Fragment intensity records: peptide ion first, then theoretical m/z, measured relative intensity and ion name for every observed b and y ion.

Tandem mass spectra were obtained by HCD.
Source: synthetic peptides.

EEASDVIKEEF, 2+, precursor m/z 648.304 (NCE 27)
> 166.0863:69.0 y1
> 259.0925:68.0 b2
> 295.1288:4.0 y2
> 330.1296:15.0 b3
> 417.1616:4.0 b4
> 424.1714:6.0 y3
> 436.7216:2.0 b8^2
> 532.1885:8.0 b5
> 552.2664:100.0 y4
> 631.2570:16.0 b6
> 665.3505:90.0 y5
> 744.3410:6.0 b7
> 764.4189:35.0 y6
> 872.4360:19.0 b8
> 879.4458:42.0 y7
> 966.4778:59.0 y8
> 1001.4786:12.0 b9
> 1037.5150:63.0 y9
> 1130.5211:19.0 b10
> 1166.5576:3.0 y10

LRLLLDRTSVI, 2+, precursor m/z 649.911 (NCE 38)
> 132.1019:10.0 y1
> 231.1703:4.0 y2
> 270.1924:12.0 b2
> 383.2765:2.0 b3
> 440.7900:12.0 b7^2
> 491.3138:3.0 b8^2
> 496.3606:5.0 b4
> 534.8298:7.0 b9^2
> 575.3511:23.0 y5
> 584.3641:8.0 b10^2
> 593.3693:100.0 y10^2
> 609.4446:8.0 b5
> 690.3781:10.0 y6
> 724.4716:23.0 b6
> 803.4622:18.0 y7
> 916.5462:20.0 y8
> 1029.6302:27.0 y9

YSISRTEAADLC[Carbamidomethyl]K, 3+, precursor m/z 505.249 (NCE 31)
> 147.1128:10.0 y1
> 251.1026:14.0 b2
> 307.1435:17.0 y2
> 420.2275:13.0 y3
> 532.2637:2.0 y9^2
> 535.2545:5.0 y4
> 575.7797:35.0 y10^2
> 606.2916:5.0 y5
> 632.3217:67.0 y11^2
> 675.8377:100.0 y12^2
> 677.3287:5.0 y6
> 907.4189:1.0 y8

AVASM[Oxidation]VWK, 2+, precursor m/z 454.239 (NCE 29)
> 147.1128:6.0 y1
> 171.1128:43.0 b2
> 242.1499:2.0 b3
> 333.1921:22.0 y2
> 369.1862:3.0 y6^2
> 418.7204:1.0 y7^2
> 432.2605:6.0 y3
> 579.2960:5.0 y4
> 666.3279:21.0 y5
> 737.3651:100.0 y6
> 836.4335:3.0 y7

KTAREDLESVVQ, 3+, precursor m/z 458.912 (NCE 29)
> 147.0764:100.0 y1
> 246.1448:16.0 y2
> 407.7245:3.0 b7^2
> 472.2458:10.0 b8^2
> 515.7618:53.0 b9^2
> 565.2960:53.0 b10^2
> 614.8303:10.0 b11^2
> 701.3577:3.0 b6
> 814.4418:2.0 b7
> 943.4843:4.0 b8
> 1030.5164:11.0 b9
> 1129.5848:15.0 b10